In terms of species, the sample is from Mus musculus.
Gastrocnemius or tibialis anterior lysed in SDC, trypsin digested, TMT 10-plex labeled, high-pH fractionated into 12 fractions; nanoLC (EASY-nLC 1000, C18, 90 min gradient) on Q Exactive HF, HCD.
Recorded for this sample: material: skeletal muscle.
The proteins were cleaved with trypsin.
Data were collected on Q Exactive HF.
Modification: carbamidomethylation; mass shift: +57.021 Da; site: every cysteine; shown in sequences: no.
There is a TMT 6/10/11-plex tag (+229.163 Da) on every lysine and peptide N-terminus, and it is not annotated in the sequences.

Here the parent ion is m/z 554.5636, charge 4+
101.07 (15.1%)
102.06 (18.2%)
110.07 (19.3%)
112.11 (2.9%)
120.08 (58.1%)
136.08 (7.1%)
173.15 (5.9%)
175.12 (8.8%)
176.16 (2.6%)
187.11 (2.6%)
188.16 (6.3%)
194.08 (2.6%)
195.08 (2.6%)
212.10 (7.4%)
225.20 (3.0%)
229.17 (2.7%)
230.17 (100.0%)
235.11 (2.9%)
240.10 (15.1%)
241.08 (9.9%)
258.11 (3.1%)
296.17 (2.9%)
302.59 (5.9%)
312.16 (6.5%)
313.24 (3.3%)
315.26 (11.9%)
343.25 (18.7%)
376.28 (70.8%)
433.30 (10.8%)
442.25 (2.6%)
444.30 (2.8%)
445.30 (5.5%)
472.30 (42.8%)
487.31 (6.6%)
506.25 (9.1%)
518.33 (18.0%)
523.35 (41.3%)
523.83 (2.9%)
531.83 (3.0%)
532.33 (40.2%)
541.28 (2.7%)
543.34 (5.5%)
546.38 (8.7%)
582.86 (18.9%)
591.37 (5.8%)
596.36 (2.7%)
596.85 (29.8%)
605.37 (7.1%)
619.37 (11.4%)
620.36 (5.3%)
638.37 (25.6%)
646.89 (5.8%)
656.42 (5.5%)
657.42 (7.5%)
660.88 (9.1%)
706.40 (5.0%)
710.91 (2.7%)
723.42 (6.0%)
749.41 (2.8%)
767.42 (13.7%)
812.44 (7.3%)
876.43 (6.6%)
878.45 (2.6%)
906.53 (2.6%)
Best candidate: IEFSKEQQEDFK
Certainty: 0.99
Modifications: only the fixed ones
Precursor mass error: +5.1 ppm
Intensity explained: 69%
Bond coverage: 10 of 11
Taxon: Mus musculus
Measured neutral mass: 2214.225 Da
Marked peaks: 230.17 -> intact tag, 376.28 -> y1, 120.08 -> immonium F, 472.30 -> b2, 523.35 -> y2, 532.33 -> b5 2+, 596.85 -> b6 2+, 638.37 -> y3, 343.25 -> b1, 102.06 -> immonium E, 101.07 -> immonium Q, 240.10 -> internal EQ-H2O, 767.42 -> y4, 315.26 -> a1, 660.88 -> b7 2+, 487.31 -> internal KE, 591.37 -> a3, 445.30 -> internal SK, 620.36 -> y3-H2O, 706.40 -> b4, 258.11 -> internal EQ, 235.11 -> internal FS, 444.30 -> a2, 749.41 -> y4-H2O, 878.45 -> y5-NH3